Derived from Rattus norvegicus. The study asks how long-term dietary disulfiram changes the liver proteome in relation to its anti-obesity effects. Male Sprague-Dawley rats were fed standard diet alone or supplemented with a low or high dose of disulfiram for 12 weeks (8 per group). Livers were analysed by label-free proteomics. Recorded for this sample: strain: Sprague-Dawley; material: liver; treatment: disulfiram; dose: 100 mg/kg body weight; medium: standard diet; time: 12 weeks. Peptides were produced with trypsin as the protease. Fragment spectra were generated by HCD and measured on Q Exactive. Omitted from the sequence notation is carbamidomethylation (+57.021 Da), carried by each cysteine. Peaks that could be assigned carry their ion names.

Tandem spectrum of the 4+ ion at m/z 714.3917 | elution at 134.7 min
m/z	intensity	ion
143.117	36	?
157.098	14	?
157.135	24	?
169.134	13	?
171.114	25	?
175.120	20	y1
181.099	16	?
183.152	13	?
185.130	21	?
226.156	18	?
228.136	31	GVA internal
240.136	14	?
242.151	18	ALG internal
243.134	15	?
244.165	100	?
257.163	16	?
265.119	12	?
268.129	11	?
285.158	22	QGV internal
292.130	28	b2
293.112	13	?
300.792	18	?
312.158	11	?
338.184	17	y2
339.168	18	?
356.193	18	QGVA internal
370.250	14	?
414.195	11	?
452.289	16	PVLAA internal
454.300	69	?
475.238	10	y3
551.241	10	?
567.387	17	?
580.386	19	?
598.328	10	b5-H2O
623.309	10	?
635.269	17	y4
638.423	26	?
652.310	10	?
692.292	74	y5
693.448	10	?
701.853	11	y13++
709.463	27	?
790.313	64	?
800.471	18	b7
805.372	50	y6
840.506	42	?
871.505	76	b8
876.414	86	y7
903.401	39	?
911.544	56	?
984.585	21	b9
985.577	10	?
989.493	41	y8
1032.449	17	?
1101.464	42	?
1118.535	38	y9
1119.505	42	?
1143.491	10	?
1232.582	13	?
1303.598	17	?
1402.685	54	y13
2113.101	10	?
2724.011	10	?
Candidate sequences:
1. YQKPVLAAIQGVALGGGLELALGCHYR (prob. 99%)
Chemical formula: C129H208N36O35S; Mass error: +1.9 ppm; Matched intensity: 40%; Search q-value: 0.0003; Source protein: Peroxisomal bifunctional enzyme (Ehhadh, P07896); Organism: Rattus norvegicus; Observed mass: 2853.538 Da; Residues whose order the peaks leave open: Y1-Q2, K3-A7, Q10-L14, G15-L18